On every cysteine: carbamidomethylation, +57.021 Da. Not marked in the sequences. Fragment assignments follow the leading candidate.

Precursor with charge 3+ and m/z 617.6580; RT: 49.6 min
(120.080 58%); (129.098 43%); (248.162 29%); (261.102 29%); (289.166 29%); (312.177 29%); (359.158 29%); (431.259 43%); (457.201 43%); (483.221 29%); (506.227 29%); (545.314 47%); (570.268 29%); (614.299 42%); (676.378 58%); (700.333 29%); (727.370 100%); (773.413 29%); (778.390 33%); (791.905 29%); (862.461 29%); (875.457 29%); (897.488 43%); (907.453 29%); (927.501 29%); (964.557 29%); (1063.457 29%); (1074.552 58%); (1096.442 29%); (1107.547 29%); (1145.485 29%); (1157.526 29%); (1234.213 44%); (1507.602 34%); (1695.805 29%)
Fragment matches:
120.080 → Imm-F
431.259 → y4
483.221 → b4-NH3
614.299 → b5
676.378 → y13++
727.370 → b6
907.453 → y9-NH3
927.501 → b8
1074.552 → b9
1107.547 → y11-NH3
Candidate peptides:
1. DERVNLLSFTGSTQVGK, 0.90
Modifications: none
Elemental formula: C79H131N23O28
Mass error: -0.7 ppm
Backbone bonds with an ion: 6 of 16
Organism: Mus musculus
Precursor neutral mass: 1849.952 Da
Order not fixed by the main ion series: D1-V4, L7-S8, T10-T13, Q14-K17

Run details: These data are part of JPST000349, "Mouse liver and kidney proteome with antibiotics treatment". The sample comes from Mus musculus. Sample conditions: material: liver. Digestion was done with trypsin. The instrument in this experiment was TripleTOF 5600.